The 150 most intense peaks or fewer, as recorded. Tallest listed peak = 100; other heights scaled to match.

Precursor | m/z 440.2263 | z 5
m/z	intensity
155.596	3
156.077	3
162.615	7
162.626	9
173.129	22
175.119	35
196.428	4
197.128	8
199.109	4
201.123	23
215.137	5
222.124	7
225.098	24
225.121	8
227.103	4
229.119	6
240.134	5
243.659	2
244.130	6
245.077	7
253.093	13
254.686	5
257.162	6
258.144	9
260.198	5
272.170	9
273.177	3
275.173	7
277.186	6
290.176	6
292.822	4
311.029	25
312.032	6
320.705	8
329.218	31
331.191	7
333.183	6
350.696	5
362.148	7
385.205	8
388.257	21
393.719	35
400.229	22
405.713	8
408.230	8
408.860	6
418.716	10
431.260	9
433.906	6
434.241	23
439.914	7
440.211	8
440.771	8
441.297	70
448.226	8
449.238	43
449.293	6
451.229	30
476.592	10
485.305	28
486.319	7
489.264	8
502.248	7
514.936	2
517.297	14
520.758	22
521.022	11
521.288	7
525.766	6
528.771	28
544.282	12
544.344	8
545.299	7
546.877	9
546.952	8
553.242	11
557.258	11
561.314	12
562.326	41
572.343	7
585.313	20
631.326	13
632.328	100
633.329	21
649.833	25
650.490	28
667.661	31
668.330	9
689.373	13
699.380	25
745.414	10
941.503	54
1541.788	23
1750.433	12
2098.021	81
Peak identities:
y1	175.119
b2	197.128
y3++	225.121
y6-H2O++	405.713
y3	449.238
y8++	528.771
y4-NH3	545.299
PSKED internal	557.258
y4	562.326
y9++	585.313
y10++	649.833
y16+++	667.661
y5	699.380
y7	941.503
y12	1541.788
y17	2098.021
Putative IDs:
1) VPSKEDDKEIDLEHLHHR [99%]
Modified residues: none
Molecular formula: C94H149N29O32
Precursor mass error: +1.3 ppm
Bonds covered: 11 of 17
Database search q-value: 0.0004
Order not fixed by the main ion series: S3-D6, D7-K8, L12-E13
Probably co-isolated: KKEVSLDEIQK/3 at m/z 439.59, with y2 275.173, y3 388.257, b4 485.305, y4 517.297, b5 572.343, y5 632.328, y6 745.414

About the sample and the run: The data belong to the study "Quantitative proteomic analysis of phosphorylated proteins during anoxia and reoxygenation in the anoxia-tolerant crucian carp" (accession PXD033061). Source organism: Carassius carassius. Sample conditions: material: brain; extract: phosphopeptides (TiO2 enrichment). The protease used was trypsin. Acquisition instrument: Q Exactive.